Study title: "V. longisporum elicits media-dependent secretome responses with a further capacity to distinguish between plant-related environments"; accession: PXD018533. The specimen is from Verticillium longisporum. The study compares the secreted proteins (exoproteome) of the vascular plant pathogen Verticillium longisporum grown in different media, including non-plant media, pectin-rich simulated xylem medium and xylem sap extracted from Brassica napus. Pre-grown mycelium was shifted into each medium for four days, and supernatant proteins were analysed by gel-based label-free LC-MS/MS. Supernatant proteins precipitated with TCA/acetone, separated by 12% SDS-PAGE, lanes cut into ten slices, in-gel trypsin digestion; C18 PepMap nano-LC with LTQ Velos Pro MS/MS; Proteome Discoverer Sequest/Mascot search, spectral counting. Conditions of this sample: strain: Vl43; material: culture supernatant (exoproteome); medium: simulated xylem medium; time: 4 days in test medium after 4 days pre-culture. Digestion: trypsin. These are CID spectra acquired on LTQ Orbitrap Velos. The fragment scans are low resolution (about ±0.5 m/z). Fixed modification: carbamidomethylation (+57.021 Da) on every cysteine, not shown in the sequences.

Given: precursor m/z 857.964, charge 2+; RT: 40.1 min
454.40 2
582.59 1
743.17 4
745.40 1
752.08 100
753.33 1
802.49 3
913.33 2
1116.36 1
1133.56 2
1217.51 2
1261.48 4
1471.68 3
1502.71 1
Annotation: 454.40 = y(4) | 745.40 = y(6) | 752.08 = y(14)^2+ | 802.49 = y(7) | 913.33 = b(9) | 1133.56 = b(11) | 1261.48 = b(12) | 1471.68 = b(14) | 1502.71 = y(14)
Ranked matches:
1. LVPGMTSNIGYQPLPK - 99%
Modifications: none | Monoisotopic mass: 1713.9124 Da | Cleavages seen: 6 of 15 | Order taken from the database: L1-V2, P3-I9, P13-L14, P15-K16